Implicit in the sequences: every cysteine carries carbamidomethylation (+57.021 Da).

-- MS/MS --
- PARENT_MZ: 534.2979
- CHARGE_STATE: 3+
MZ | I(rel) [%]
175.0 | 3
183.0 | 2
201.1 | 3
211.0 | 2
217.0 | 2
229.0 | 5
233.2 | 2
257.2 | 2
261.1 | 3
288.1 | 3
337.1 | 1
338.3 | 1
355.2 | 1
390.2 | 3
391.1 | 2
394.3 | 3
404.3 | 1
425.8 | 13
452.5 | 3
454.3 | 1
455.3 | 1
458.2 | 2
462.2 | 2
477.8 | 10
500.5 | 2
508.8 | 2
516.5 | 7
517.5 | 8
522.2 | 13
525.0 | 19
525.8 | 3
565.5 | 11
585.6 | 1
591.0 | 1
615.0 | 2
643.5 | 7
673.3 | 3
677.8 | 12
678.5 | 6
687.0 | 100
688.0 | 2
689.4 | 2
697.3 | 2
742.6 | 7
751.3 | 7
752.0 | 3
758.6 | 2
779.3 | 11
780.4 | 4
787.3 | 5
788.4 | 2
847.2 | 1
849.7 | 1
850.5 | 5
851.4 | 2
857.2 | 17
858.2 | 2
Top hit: VESGVLTKPVEAE(me)TK
Confidence: 0.85
Competing matches: another sequence or form (0.15)
Chemical formula: C70H121N17O25; Calculated mass: 1599.8720 Da; Precursor mass error: -0.1 ppm; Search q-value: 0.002
Peak identities: 201.1 a(2), 229.0 b(2), 288.1 a(3), 394.3 y(7)^2, 508.8 y(9)^2, 565.5 y(10)^2, 643.5 y(12)^2, 673.3 y(6)-NH3, 677.8 b(13)^2 or y(13)-H2O^2, 687.0 y(13)^2, 751.3 y(14)^2, 787.3 y(7), 788.4 y(7) M+1

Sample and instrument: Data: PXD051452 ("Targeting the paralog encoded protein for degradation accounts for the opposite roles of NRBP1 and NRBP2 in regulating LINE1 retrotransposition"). Sample species: Homo sapiens. Sample conditions: strain: MCF-7; material: cells; extract: immunoprecipitate, in-gel trypsin digest. Digestion: trypsin. Low-resolution MS/MS; allow 0.5 m/z on fragment masses.